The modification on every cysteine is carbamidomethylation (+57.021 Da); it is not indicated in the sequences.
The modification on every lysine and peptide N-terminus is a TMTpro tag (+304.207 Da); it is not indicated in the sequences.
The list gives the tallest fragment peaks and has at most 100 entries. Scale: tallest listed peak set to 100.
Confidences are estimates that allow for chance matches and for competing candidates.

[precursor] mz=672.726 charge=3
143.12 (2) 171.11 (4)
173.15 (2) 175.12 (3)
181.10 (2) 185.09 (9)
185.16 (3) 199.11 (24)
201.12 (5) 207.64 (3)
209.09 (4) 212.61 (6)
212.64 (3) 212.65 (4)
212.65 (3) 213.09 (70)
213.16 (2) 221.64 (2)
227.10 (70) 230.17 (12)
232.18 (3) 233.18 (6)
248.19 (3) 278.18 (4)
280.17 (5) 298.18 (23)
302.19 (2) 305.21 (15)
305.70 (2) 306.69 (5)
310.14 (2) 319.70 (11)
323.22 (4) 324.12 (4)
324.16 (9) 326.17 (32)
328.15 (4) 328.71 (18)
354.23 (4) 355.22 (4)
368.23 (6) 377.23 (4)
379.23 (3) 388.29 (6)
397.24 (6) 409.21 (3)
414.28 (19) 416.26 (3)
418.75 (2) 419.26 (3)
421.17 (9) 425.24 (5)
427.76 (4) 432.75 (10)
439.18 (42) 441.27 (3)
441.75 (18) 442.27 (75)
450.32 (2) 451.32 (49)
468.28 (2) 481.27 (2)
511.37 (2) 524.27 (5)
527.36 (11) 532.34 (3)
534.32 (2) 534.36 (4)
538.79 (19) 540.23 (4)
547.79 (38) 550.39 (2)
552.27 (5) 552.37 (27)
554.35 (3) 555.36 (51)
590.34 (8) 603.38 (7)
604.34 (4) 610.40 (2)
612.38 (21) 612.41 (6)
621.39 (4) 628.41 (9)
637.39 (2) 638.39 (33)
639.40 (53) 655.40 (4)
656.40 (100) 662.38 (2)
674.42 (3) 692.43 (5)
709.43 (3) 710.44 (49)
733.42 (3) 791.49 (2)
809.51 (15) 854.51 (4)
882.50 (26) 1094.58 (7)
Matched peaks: [(451.32, "y1 +K"), (552.37, "y2 +T"), (639.40, "y3 +S"), (710.44, "y4 +A"), (809.51, "y5 +V"), (442.27, "b1 +H"), (221.64, "b1²⁺"), (555.36, "b2 +L"), (278.18, "b2²⁺"), (656.40, "b3 +T"), (328.71, "b3²⁺"), (377.23, "b4²⁺ +P"), (882.50, "b5 +E"), (441.75, "b5²⁺"), (1094.58, "b7 +PD"), (547.79, "b7²⁺"), (604.34, "b8²⁺ +I"), (534.36, "y2-H2O"), (621.39, "y3-H2O"), (692.43, "y4-H2O"), (791.49, "y5-H2O"), (638.39, "b3-H2O"), (319.70, "b3-H2O²⁺"), (368.23, "b4-H2O²⁺"), (432.75, "b5-H2O²⁺"), (481.27, "b6-H2O²⁺"), (538.79, "b7-H2O²⁺"), (414.28, "a1"), (527.36, "a2"), (628.41, "a3"), (854.51, "a5"), (143.12, "int. VA-CO"), (171.11, "int. VA"), (181.10, "int. TP-H2O"), (185.09, "int. PD-CO"), (185.16, "int. IV-CO"), (199.11, "int. TP"), (209.09, "int. PE-H2O"), (213.09, "int. PD"), (213.16, "int. IV"), (227.10, "int. PE"), (310.14, "int. TPE-H2O"), (324.16, "int. PEP"), (326.17, "int. PDI"), (328.15, "int. TPE"), (425.24, "int. PDIV"), (439.18, "int. PEPD"), (552.27, "int. PEPDI"), (305.21, "whole tag")]
Proposed peptide: HLTPEPDIVASTK - 0.99
Explained intensity: 81% | Backbone bonds with an ion: 11 of 12 | From protein: WD repeat-containing protein 44 (Wdr44, Q9R037) | Protein positions: 209-221

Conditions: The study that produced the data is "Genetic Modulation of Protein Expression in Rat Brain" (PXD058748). The sample was sourced from Rattus norvegicus. Conditions of this sample: material: whole brain. Proteins were subjected to digestion with trypsin. How were the spectra acquired? On Orbitrap Fusion, using HCD.